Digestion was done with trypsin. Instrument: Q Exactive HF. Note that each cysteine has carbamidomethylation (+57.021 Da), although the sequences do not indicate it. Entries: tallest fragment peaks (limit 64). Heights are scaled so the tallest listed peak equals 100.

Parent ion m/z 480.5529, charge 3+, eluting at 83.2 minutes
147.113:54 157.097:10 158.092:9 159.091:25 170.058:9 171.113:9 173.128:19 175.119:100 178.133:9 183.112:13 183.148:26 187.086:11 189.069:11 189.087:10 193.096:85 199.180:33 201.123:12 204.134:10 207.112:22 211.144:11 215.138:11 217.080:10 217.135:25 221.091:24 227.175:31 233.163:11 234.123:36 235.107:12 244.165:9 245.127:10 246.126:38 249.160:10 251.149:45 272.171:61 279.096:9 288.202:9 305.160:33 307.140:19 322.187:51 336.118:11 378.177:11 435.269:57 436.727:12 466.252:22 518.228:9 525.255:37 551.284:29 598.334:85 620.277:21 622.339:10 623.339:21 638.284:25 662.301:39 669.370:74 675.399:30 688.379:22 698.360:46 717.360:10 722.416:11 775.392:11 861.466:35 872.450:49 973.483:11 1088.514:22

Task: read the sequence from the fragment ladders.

The precursor ion (m/z 480.5529, charge 3+) has a neutral mass of 1438.637 Da.

Stepping through the y ions from the C-terminus, beginning from water plus a proton (19.018):
y1 147.113: +128.095 = K
y2 307.140: +160.027 = C(+57.02)
y3 378.177: +71.037 = A
y4 525.255: +147.078 = F
y5 662.301: +137.046 = H
y6 775.392: +113.091 = L/I
y7 872.450: +97.058 = P
y8 973.483: +101.033 = T
y9 1088.514: +115.031 = D
The last y ion falls 351.13 short of MH+, which corresponds to an unresolved gap

So far the sequence reads <351.13>DTPLHFACK, with masses in place of the unread parts. Each L may be isoleucine.

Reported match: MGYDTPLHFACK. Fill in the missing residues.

The gap of 351.13 is MGY, calculated 351.125.
Its calculated mass is 1438.637 Da, and the precursor gives 1438.637.

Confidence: 0.99
Assignments: y1 at 147.113, y2 at 307.140, y3 at 378.177, y4 at 525.255, y5 at 662.301, y6 at 775.392, y7 at 872.450, y7++ at 436.727, y8 at 973.483, y9 at 1088.514, b2 at 189.069